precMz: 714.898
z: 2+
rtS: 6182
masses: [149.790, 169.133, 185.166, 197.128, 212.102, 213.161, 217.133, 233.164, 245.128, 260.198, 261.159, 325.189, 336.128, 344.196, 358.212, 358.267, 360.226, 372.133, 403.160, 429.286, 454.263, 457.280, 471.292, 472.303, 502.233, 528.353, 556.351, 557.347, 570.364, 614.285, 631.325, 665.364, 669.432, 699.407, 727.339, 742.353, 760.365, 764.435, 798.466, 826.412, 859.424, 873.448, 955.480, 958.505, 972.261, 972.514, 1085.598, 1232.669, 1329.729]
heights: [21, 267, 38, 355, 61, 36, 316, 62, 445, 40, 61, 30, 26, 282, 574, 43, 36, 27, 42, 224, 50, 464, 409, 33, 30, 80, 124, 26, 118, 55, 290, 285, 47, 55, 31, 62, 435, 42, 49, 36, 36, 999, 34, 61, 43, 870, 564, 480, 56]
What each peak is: 260.198: y2+, 471.292: y4+, 631.325: y5+, 760.365: y6+, 873.448: y7+, 972.514: y8+, 1085.598: y9+, 1232.669: y10+, 1329.729: y11+, 665.364: y11++, 197.128: b2+, 344.196: b3+, 457.280: b4+, 556.351: b5+, 669.432: b6+, 958.505: b8+, 454.263: y4-NH3+, 742.353: y6-H2O+, 169.133: a2+, 429.286: a4+, 528.353: a5+, 185.166: int(LV-CO), 212.102: int(PN), 213.161: int(LV), 217.133: int(PF-CO), 233.164: int(FL-CO), 245.128: int(PF), 261.159: int(FL), 325.189: int(PNL), 358.212: int(PFL), 360.226: int(FLV), 372.133: int(C(+57.02)PN), 502.233: int(VLEC(+57.02)), 570.364: int(PFLVL), 699.407: int(PFLVLE)
ID: VPFLVLEC(+57.02)PNLK
ID confidence: very strong, 99%
PTMs: carbamidomethylation on C8
Elemental formula: C67H109N15O17S
Calculated mass: 1427.7847 Da
Backbone bonds with an ion: 9 of 11
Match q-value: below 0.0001

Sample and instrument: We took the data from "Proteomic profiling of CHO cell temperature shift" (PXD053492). Organism: Cricetulus griseus. The sample: strain: CHO-K1 (monoclonal antibody producing); material: cells; medium: SFM-II; treatment: 37 °C (no shift). Peptides were generated by digestion with trypsin. Spectra were recorded on Orbitrap Eclipse using HCD fragmentation.